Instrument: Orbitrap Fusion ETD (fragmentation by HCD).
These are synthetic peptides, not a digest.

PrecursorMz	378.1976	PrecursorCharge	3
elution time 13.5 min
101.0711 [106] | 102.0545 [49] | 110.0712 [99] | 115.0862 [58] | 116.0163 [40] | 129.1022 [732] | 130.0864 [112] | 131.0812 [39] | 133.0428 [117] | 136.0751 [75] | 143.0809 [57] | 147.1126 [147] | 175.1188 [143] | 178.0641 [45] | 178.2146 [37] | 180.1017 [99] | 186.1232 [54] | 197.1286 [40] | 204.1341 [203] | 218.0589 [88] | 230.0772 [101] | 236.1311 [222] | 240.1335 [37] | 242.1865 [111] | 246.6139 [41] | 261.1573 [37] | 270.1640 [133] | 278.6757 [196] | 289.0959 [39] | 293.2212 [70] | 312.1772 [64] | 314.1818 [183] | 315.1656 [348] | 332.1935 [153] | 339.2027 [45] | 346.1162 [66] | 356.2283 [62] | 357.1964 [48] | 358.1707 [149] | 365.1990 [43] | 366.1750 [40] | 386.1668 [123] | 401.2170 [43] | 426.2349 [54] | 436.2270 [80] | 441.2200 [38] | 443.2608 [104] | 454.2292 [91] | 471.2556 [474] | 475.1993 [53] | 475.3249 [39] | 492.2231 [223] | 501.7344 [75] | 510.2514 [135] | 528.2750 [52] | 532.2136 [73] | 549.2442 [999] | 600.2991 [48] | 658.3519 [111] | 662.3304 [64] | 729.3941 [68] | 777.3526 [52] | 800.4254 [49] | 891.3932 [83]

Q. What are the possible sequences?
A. LKNDLGC(+57.02)QGK
Match confidence: confident, 99%
Runners-up: nothing close

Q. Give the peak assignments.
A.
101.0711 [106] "imm Q" | 102.0545 [49] "?" | 110.0712 [99] "?" | 115.0862 [58] "?" | 116.0163 [40] "?" | 129.1022 [732] "y1-H2O+" | 130.0864 [112] "y1-NH3+" | 131.0812 [39] "?" | 133.0428 [117] "imm C(cam)" | 136.0751 [75] "?" | 143.0809 [57] "?" | 147.1126 [147] "y1+" | 175.1188 [143] "?" | 178.0641 [45] "?" | 178.2146 [37] "?" | 180.1017 [99] "?" | 186.1232 [54] "y2-H2O+" | 197.1286 [40] "?" | 204.1341 [203] "y2+" | 218.0589 [88] "int. GC(+57.02)" | 230.0772 [101] "int. ND" | 236.1311 [222] "b4++" | 240.1335 [37] "?" | 242.1865 [111] "b2+" | 246.6139 [41] "y4++" | 261.1573 [37] "?" | 270.1640 [133] "?" | 278.6757 [196] "?" | 289.0959 [39] "int. C(+57.02)Q" | 293.2212 [70] "?" | 312.1772 [64] "b6-H2O++" | 314.1818 [183] "y3-H2O+" | 315.1656 [348] "y3-NH3+" | 332.1935 [153] "y3+" | 339.2027 [45] "b3-NH3+" | 346.1162 [66] "int. GC(+57.02)Q" | 356.2283 [62] "b3+" | 357.1964 [48] "?" | 358.1707 [149] "int. KND" | 365.1990 [43] "?" | 366.1750 [40] "?" | 386.1668 [123] "?" | 401.2170 [43] "?" | 426.2349 [54] "?" | 436.2270 [80] "?" | 441.2200 [38] "?" | 443.2608 [104] "a4+" | 454.2292 [91] "b4-NH3+" | 471.2556 [474] "b4+" | 475.1993 [53] "y4-NH3+" | 475.3249 [39] "?" | 492.2231 [223] "y4+" | 501.7344 [75] "y9-NH3++" | 510.2514 [135] "y9++" | 528.2750 [52] "?" | 532.2136 [73] "y5-NH3+" | 549.2442 [999] "y5+" | 600.2991 [48] "?" | 658.3519 [111] "?" | 662.3304 [64] "y6+" | 729.3941 [68] "?" | 777.3526 [52] "y7+" | 800.4254 [49] "?" | 891.3932 [83] "y8+"